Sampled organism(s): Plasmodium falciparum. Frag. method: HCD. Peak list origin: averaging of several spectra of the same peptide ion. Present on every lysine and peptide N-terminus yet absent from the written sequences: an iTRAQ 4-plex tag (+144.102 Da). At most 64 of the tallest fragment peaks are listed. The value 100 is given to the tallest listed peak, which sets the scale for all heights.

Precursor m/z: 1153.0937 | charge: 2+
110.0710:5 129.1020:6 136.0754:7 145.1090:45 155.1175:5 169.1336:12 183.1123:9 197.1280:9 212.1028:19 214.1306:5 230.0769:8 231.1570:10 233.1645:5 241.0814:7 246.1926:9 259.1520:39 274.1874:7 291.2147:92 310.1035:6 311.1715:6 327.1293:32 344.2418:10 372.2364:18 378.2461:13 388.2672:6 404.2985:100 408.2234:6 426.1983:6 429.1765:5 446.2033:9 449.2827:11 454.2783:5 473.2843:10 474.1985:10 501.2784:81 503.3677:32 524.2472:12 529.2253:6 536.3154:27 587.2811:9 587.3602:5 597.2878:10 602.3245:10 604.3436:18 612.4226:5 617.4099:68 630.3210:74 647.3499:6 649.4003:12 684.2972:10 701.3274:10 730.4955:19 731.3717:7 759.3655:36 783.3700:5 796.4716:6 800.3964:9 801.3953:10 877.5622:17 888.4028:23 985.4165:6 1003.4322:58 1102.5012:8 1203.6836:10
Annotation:
291.2147	y_1
404.2985	y_2
503.3677	y_3
617.4099	y_4
730.4955	y_5
877.5622	y_6
1203.6836	y_9
259.1520	b_1
372.2364	b_2
501.2784	b_3
630.3210	b_4
759.3655	b_5
888.4028	b_6
1003.4322	b_7
1102.5012	b_8
274.1874	y_1-NH3
985.4165	b_7-H2O
231.1570	a_1
344.2418	a_2
473.2843	a_3
602.3245	a_4
731.3717	a_5
169.1336	internal VP-CO
197.1280	internal VP
212.1028	internal PN
230.0769	internal ND
311.1715	internal VPN
327.1293	internal PND
426.1983	internal DVPN
474.1985	internal PNDF
587.2811	internal PNDFI
701.3274	internal PNDFIN
145.1090	tag ion
Putative peptide: NIEEEEDVPNDFINVIK [0.99]
Mods: only the fixed ones
Formula: C96[13C]6H161N23[15N]2O35
Monoisotopic mass: 2304.1729 Da
Explained intensity: 78%